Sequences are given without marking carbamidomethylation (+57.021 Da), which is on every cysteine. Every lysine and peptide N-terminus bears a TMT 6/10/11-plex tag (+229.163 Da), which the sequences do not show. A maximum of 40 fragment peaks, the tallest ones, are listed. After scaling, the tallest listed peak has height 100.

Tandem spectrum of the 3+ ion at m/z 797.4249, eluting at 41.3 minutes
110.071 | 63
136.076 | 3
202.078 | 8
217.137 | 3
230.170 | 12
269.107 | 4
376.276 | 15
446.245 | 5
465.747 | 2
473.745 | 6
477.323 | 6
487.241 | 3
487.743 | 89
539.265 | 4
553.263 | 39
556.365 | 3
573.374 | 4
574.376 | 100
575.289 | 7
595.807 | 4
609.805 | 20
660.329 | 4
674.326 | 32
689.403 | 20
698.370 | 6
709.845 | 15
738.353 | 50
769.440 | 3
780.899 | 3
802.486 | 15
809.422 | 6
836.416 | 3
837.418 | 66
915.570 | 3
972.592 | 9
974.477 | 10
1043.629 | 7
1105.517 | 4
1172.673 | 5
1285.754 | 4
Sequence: TDEYVHMLEAGIIDPTK (0.99)
Chemical formula: C101[13C]8H174N22[15N]2O33S
Calculated mass: 2389.2605 Da
Precursor error: -3.2 ppm
Bond coverage: 15 of 16
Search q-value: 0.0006
Precursor neutral mass: 2389.253 Da
Identified fragments: y3 at 574.376; b6 2+ at 487.743; b5 at 837.418; imm(H) at 110.071; b4 at 738.353; b7 2+ at 553.263; b9 2+ at 674.326; b8 2+ at 609.805; y4 at 689.403; y1 at 376.276; b10 2+ at 709.845; y5 at 802.486; intact tag at 230.170; b6 at 974.477; y7 at 972.592; y8 at 1043.629; b3 at 575.289; y2 at 477.323; a5 at 809.422; y9 at 1172.673; b2 at 446.245; y10 at 1285.754; internal-HM at 269.107; b7 at 1105.517; imm(Y) at 136.076; y6 at 915.570; y3-H2O at 556.365

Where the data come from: Sample origin: Chryseobacterium sp. P567. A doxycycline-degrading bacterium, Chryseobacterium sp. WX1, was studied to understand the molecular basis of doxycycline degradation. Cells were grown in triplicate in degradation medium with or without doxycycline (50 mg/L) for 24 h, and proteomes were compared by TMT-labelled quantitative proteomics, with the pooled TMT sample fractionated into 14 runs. The sample: strain: WX1; material: cells; time: 24 h; medium: doxycycline degradation medium. Digestion enzyme: trypsin. Precursors were fragmented using HCD; instrument: Orbitrap Exploris 480.